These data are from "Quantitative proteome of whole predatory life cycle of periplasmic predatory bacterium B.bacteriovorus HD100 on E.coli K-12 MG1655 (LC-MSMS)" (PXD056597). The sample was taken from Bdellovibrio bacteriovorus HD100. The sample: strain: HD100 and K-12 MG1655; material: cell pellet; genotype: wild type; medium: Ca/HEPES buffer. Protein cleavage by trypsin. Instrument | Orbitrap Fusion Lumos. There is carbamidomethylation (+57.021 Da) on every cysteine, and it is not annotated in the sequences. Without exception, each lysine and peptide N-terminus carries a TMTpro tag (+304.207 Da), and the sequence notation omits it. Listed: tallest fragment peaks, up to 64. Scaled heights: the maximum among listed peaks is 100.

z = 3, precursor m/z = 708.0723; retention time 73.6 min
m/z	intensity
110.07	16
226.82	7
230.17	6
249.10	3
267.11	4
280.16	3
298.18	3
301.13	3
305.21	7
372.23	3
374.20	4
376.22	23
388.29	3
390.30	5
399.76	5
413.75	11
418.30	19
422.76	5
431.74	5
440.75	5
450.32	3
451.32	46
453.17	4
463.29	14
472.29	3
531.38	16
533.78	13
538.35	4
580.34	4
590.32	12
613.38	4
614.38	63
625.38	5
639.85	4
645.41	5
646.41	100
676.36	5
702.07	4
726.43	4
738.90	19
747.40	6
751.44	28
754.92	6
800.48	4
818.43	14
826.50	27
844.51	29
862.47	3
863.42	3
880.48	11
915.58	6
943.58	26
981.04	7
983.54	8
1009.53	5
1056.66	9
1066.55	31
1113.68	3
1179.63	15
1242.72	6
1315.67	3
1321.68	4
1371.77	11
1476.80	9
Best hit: LLDPTVIGEEHYK
Certainty: near certain, 99%
Next best: -
Mods: only the fixed ones
Monoisotopic mass: 2121.1967 Da
Mass error: -0.8 ppm
Share of listed intensity explained: 81%
Cleavages seen: 11 of 12
Protein's organism: Bdellovibrio bacteriovorus
Observed mass: 2121.195 Da
Ions assigned: b3 at 646.41, y2 at 614.38, y1 at 451.32, y6 at 1066.55, b5 at 844.51, y3 at 751.44, b5-18 at 826.50, b6 at 943.58, y3^2 at 376.22, b1 at 418.30, y10^2 at 738.90, immonium H at 110.07, b2 at 531.38, y7 at 1179.63, y6^2 at 533.78, y7^2 at 590.32, y4 at 880.48, b10 at 1371.77, y10 at 1476.80, b7 at 1056.66, cleaved tag at 305.21, b11^2 at 754.92, a6 at 915.58, b9 at 1242.72, y5 at 1009.53, a1 at 390.30, y4-18^2 at 431.74, y4^2 at 440.75, parent-18^3 at 702.07, int(GEEH) at 453.17, int(EH) at 267.11, y8^2 at 639.85, y4-18 at 862.47, int(EH-18) at 249.10, int(HY) at 301.13, int(PTV) at 298.18, b8 at 1113.68, int(PTV-18) at 280.16